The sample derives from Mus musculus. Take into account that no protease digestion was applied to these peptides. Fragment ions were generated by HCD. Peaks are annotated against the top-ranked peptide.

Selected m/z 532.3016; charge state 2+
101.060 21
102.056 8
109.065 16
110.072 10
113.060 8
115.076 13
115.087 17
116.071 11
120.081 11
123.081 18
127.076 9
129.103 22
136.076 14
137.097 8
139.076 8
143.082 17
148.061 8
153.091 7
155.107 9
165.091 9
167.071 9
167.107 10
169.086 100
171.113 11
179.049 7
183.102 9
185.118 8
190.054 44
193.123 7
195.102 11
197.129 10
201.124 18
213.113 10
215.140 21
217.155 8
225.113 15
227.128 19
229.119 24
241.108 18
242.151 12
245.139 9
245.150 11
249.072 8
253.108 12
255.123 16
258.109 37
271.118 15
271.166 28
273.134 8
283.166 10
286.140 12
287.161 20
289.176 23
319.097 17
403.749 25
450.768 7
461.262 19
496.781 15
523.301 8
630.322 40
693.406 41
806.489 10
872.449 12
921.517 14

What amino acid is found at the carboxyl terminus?
Y = tyrosine.

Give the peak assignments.
523.301 = y4, 693.406 = y6, 806.489 = y7, 403.749 = y7++, 921.517 = y8, 461.262 = y8++, 496.781 = y9++, 143.082 = b2, 258.109 = b3, 115.087 = a2, 286.140 = DLG internal, 136.076 = imm(Y)

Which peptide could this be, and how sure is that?
AADLGLKRGY
Match confidence: 99%

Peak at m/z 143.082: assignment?
The ion observed at m/z 143.082 is b2. It represents the first 2 residues (AA), charge 1+.

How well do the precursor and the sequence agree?
From the calculated m/z, 532.2984, an error of +6.1 ppm follows.

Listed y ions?
y4, y6, y7, y8 and y9.